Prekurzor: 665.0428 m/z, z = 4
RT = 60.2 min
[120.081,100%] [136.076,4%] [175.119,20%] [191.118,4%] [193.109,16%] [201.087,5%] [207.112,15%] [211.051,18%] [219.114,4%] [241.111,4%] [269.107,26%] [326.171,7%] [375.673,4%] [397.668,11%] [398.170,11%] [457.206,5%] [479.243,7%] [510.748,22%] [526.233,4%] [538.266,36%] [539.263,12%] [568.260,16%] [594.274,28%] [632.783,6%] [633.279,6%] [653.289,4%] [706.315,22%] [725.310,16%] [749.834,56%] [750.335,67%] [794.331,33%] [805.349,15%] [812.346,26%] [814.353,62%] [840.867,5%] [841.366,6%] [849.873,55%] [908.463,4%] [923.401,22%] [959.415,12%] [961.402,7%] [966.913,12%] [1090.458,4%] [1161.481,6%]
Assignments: imm F 120.081, imm Y 136.076, y1 175.119, int(FA-CO) 191.118, int(AE) 201.087, int(FA) 219.114, a2 241.111, b2 269.107, int(PLD) 326.171, y6++ 375.673, b7-H2O++ 397.668, int(NPDA) 398.170, b4 479.243, y8++ 510.748, y4 538.266, y9++ 568.260, b5 594.274, y10++ 632.783, y10++ M+1 633.279, y5 653.289, y11++ 706.315, b6 725.310, y12++ 749.834, y6 750.335, b7-H2O 794.331, y13-H2O++ 805.349, b7 812.346, y13++ 814.353, y14-H2O++ 840.867, y14-NH3++ 841.366, y14++ 849.873, y15++ 923.401, b8 959.415, y16++ 966.913
Interpretation: HMPLDMSFAESFEDRNPDAYER
ID confidence: 0.99
Elemental formula: C114H165N31O39S2 | Calculated monoisotopic mass: 2656.1322 Da | Precursor mass error: +3.7 ppm | Matched intensity: 89% | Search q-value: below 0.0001 | Protein match: Glucose-6-phosphate 1-dehydrogenase (zwf, Q578Q7) | Protein's organism: Brucella abortus | Measured neutral mass: 2656.142 Da

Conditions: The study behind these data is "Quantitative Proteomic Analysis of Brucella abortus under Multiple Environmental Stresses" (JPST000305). Origin (species): Brucella abortus. Recorded for this sample: strain: 104-M; material: cells. Enzyme used for proteolysis: trypsin. Instrument of acquisition: Q Exactive.